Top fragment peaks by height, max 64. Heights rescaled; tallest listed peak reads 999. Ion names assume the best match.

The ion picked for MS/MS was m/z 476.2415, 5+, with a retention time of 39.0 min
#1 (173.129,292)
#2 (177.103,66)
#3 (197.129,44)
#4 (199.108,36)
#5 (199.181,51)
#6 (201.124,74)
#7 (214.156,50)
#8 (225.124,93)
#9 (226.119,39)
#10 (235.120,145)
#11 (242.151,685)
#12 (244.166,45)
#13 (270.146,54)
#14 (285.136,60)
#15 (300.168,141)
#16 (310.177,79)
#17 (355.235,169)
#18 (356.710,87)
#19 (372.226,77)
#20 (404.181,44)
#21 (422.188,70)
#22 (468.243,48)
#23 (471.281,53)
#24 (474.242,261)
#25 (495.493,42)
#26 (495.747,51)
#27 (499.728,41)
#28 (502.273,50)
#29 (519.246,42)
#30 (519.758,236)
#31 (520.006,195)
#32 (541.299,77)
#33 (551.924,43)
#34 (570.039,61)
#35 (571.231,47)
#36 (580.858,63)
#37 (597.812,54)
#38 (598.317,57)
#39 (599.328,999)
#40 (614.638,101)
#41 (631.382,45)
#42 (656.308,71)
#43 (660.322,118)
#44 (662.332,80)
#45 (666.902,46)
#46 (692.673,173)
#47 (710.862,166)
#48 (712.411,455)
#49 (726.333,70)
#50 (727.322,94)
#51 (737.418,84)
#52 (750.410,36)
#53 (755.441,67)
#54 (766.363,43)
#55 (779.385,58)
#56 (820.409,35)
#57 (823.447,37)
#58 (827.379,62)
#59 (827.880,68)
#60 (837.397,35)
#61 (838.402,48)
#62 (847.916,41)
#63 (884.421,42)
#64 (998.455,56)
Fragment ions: 310.177 is y2 +YK, 597.812 is y10^2+, 662.332 is y11^2+ +E, 710.862 is y12^2+ +P, 474.242 is y12^3+, 779.385 is y13^2+ +H, 847.916 is y14^2+ +H, 614.638 is y15^3+ +F, 660.322 is y16^3+ +H, 692.673 is y17^3+ +P, 820.409 is b7, 598.317 is y10^2+ iso1
Possible identities:
1. TSLPHFHHPETTRPDSNIYK (90%)
PTMs: none; Theoretical neutral mass: 2376.1611 Da; Precursor mass error: +4.2 ppm; Matched intensity: 18%; Bond coverage: 9 of 19; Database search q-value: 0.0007; Taxon: Mus musculus; Observed mass: 2376.171 Da; Residues the ladder does not order: T1-L3, T11-I18, Y19-K20

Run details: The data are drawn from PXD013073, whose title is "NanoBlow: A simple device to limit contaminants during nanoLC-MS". This sample is of Mus musculus origin. Recorded for this sample: material: brain tryptic digest; dose: 100 ng peptide injected. The digestion used trypsin. The instrument was Q Exactive, and the fragmentation method was HCD.